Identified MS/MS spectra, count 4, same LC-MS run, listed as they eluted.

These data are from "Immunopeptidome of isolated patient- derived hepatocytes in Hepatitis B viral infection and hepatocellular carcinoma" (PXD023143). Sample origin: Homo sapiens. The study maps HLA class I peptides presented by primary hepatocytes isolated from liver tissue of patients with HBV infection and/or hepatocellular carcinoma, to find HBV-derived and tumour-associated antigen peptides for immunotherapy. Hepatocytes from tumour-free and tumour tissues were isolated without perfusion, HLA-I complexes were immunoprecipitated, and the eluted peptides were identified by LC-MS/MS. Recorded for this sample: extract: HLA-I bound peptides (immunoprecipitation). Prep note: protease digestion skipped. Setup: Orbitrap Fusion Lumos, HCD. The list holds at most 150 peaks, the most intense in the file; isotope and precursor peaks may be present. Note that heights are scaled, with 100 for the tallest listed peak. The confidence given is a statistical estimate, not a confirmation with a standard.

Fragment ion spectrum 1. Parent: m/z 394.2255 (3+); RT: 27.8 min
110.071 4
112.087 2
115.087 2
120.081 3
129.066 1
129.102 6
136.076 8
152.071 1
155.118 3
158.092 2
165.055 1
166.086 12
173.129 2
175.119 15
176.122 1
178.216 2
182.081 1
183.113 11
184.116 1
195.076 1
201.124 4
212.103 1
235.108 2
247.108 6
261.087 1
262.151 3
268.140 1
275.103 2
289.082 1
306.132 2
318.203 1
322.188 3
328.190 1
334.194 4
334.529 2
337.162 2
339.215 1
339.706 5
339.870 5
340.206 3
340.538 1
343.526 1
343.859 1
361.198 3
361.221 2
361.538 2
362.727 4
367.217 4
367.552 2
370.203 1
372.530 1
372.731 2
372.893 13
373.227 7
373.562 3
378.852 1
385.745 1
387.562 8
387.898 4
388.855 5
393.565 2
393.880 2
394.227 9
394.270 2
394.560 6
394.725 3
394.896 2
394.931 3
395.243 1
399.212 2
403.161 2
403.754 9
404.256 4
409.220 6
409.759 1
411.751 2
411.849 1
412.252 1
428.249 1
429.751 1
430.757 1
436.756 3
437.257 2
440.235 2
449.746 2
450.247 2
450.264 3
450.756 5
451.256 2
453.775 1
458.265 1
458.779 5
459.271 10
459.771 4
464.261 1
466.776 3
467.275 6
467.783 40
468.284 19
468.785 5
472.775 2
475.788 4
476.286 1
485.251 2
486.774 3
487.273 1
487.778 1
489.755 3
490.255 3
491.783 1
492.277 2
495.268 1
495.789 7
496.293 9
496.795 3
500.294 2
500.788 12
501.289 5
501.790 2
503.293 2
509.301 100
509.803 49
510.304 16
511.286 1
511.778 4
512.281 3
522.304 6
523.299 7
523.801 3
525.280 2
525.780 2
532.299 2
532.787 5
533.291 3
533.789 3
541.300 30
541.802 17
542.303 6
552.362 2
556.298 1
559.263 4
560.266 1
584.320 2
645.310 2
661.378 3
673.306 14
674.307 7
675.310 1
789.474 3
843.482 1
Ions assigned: y8-CH4SO^2 509.30 | y8-CH4SO^2 M+1 509.80 | y7^2 467.78 | y8^2 541.30 | y7^2 M+1 468.28 | y8^2 M+1 541.80 | y8-CH4SO^2 M+2 510.30 | y1 175.12 | prec-CH4SO^3 372.89 | b2-CH4SO 183.11 | y7-NH3^2 459.27 | y6^2 403.75 | prec^3 394.23 | prec-CH4SO^3 M+1 373.23 | b2 247.11 | y8^2 M+2 542.30 | y3 409.22 | y4 522.30 | prec^3 M+1 394.56 | y7-H2O^2 458.78 | y7^2 M+2 468.79 | y5^2 339.71 | y8-NH3^2 532.79 | y7-NH3^2 M+1 459.77 | y6^2 M+1 404.26 | y5^2 M+1 340.21 | y6-NH3 789.47 | y8-NH3^2 M+1 533.29 | y5-NH3 661.38 | y8-NH3^2 M+2 533.79 | F immonium 120.08 | y2 322.19 | prec-CH4SO^3 M+2 373.56 | prec^3 M+2 394.90 | y8-H2O^2 532.30 | y1-NH3 158.09 | b4-H2O 485.25 | R-NH3 immonium 112.09 | b2-CH4SO M+1 184.12 | y1 M+1 176.12 | b8-NH3^2 495.27
Best hit: VM[Oxidation]QKRISFR, confident, 99%
Error: +0.0 ppm
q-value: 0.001
Protein: Exocyst complex component 3 (EXOC3, O60645)
Organism: Homo sapiens

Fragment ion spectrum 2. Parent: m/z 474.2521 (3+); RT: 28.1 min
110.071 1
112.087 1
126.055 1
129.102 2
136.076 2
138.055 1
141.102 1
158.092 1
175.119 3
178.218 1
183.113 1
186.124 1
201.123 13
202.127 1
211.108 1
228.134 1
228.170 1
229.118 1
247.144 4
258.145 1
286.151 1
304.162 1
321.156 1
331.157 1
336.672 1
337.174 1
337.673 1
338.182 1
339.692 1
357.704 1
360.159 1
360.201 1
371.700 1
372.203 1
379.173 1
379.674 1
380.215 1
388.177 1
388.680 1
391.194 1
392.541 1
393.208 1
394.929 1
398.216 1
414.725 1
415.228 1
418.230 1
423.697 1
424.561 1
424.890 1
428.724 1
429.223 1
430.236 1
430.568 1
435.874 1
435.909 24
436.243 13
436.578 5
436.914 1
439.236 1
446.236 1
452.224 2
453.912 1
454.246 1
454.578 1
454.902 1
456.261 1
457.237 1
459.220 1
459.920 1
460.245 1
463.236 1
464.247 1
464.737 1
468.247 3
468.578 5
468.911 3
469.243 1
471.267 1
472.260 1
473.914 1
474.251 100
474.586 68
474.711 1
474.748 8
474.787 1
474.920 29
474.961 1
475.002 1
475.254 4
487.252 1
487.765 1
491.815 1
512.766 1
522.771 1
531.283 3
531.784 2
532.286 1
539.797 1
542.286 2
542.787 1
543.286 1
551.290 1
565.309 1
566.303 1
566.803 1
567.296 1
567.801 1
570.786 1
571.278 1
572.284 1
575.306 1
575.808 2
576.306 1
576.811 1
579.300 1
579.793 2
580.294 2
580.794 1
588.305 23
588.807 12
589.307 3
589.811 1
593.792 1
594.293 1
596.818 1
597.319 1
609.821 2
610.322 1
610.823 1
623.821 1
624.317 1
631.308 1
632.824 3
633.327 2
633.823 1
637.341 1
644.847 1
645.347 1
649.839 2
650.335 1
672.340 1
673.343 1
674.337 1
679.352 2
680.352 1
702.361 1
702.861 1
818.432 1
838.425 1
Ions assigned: prec^3 474.25 | prec^3 M+1 474.59 | y10^3 435.91 | y9-NH3^2 588.31 | y10^3 M+1 436.24 | a2 201.12 | y9-NH3^2 M+1 588.81 | y10^3 M+2 436.58 | prec-NH3^3 468.58 | y8-NH3^2 531.28 | y9-NH3^2 M+2 589.31 | prec-H2O^3 468.25 | y1 175.12 | prec-NH3^3 M+1 468.91 | b9^2 542.29 | Y immonium 136.08 | y3 452.22 | y8-NH3^2 M+1 531.78 | y5 679.35 | b2 229.12 | prec-NH3^3 M+2 469.24 | b9^2 M+1 542.79 | y4 565.31 | b6^2 371.70 | y9^3 398.22 | a2 M+1 202.13 | y6^2 418.23 | b10^2 623.82 | y8-NH3^2 M+2 532.29 | b7^2 428.72 | b10^2 M+1 624.32 | y9^2 596.82 | y2 338.18 | y10-NH3^2 M+1 645.35 | y1-NH3 158.09 | y8^3 360.20 | y7-NH3^2 487.77 | y10-NH3^2 644.85 | R-NH3 immonium 112.09 | y8^2 539.80 | y9^2 M+1 597.32 | b9^2 M+2 543.29 | int INSR 471.27 | y5 M+1 680.35 | y10^3 M+3 436.91 | y2-NH3 321.16 | b6^2 M+1 372.20 | y6-NH3 818.43 | b2-H2O 211.11 | int IN 228.13 | b7^2 M+1 429.22 | y9-NH3^2 M+3 589.81 | b7-H2O 838.43
Best hit: DINSRRNINYR, confident, 99%
Error: +1.0 ppm
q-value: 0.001
Protein: Protein zer-1 homolog (ZER1, Q7Z7L7)
Organism: Homo sapiens

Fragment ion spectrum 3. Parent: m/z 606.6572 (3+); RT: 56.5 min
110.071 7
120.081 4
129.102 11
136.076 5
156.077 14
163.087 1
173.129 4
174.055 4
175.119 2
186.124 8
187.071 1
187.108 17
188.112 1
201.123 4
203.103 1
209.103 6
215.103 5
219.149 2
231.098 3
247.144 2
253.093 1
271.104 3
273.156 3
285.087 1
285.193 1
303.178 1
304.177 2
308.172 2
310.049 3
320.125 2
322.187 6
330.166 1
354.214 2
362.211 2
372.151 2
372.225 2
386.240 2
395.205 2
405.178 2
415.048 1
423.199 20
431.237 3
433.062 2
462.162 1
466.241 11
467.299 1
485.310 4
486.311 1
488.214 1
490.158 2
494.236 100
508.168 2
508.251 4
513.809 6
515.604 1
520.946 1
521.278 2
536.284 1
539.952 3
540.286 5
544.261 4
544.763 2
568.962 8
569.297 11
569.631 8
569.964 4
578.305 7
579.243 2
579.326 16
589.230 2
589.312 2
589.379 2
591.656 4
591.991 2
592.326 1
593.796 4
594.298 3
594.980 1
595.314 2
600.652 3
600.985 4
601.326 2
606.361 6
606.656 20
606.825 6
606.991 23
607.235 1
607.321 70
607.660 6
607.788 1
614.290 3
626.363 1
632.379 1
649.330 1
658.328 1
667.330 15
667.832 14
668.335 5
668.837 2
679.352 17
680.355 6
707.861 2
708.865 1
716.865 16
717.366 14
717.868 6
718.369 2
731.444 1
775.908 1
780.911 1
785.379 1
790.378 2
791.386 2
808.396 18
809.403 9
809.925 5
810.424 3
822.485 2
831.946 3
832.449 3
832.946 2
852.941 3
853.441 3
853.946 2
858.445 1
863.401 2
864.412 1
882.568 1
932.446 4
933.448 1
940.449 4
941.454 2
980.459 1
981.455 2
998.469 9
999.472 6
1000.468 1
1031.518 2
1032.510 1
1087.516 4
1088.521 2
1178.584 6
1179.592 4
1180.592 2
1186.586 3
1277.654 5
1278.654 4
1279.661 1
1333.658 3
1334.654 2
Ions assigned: prec^3 M+1 606.99 | prec^3 606.66 | y12^2 716.87 | y11^2 667.33 | y1 156.08 | y12^2 M+1 717.37 | y11^2 M+1 667.83 | y15^3 M+1 569.30 | y15^3 M+2 569.63 | y15^3 568.96 | H immonium 110.07 | y12^2 M+2 717.87 | y11^2 M+2 668.34 | y14^3 M+1 540.29 | y9 1087.52 | b5 485.31 | y8 940.45 | y9^2 544.26 | a2 173.13 | y10^2 593.80 | y15^3 M+3 569.96 | F immonium 120.08 | prec-NH3^3 600.99 | b2 201.12 | y2 271.10 | y15^2 M+1 853.44 | b15^2 831.95 | y15^2 852.94 | y10^2 M+1 594.30 | prec-H2O^3 600.65 | b15^2 M+1 832.45 | y11 1333.66 | y10 1186.59 | int SGK 273.16 | y14^3 539.95 | int SGKV 372.23 | y11 M+1 1334.65 | y11^2 M+3 668.84 | y15^2 M+2 853.95 | y3 372.15 | b15^2 M+2 832.95 | y9^2 M+1 544.76 | b4 386.24 | y12^2 M+3 718.37 | y8 M+1 941.45 | y12-H2O^2 707.86 | y9 M+1 1088.52 | int GKV 285.19 | y2-H2O 253.09 | b5-H2O 467.30 | b5 M+1 486.31 | y11-H2O^2 658.33 | b7 731.44 | y13^2 780.91 | b6 632.38 | y13^3 520.95
Best hit: LSGKVFVFPRESVTDH, confident, 99%
Error: +1.4 ppm
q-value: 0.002
Protein: Serum amyloid P-component (APCS, P02743)
Organism: Homo sapiens

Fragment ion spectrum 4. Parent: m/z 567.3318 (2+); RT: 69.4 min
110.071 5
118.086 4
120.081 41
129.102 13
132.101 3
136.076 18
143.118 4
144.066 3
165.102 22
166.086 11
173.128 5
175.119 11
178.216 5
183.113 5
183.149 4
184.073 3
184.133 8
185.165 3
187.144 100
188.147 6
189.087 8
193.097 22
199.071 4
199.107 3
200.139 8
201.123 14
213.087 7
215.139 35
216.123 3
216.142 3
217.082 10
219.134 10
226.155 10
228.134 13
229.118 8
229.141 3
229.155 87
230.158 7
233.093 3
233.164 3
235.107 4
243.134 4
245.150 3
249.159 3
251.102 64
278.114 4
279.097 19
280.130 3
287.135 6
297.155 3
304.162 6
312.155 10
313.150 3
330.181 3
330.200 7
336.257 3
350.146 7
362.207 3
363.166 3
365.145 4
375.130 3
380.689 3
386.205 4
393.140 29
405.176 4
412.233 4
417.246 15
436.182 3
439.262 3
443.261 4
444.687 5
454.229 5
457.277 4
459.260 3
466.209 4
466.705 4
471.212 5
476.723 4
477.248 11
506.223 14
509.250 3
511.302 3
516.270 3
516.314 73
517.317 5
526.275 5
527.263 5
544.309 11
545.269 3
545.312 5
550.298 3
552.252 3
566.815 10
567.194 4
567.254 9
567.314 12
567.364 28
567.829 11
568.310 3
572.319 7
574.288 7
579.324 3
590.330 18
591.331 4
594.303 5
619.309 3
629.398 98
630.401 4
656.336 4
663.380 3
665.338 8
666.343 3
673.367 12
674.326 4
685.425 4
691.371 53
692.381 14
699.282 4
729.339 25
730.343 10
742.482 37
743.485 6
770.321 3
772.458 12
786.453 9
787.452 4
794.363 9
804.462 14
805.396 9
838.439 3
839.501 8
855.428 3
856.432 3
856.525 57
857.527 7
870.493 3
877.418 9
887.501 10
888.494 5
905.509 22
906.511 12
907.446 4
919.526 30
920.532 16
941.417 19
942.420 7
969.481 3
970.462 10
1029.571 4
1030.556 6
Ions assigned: a2 187.14 | y2 229.16 | b6 691.37 | F immonium 120.08 | b2 215.14 | y8 919.53 | b8 905.51 | y8 M+1 920.53 | b6 M+1 692.38 | b7 804.46 | b8 M+1 906.51 | b6-H2O 673.37 | y7 772.46 | int FSNK 477.25 | b8-H2O 887.50 | b7-H2O 786.45 | y3 330.20 | y2 M+1 230.16 | a2 M+1 188.15 | int SNKI 443.26 | y6 685.43 | int NKIT 457.28 | b7-H2O M+1 787.45 | b5-H2O 545.27 | b2 M+1 216.14 | a6 663.38 | y1 132.10 | b3 362.21
Best hit: TLFSNKITPI, confident, 99%
Error: -0.1 ppm
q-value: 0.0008
Protein: Adenylate kinase 4, mitochondrial (AK4, P27144)
Organism: Homo sapiens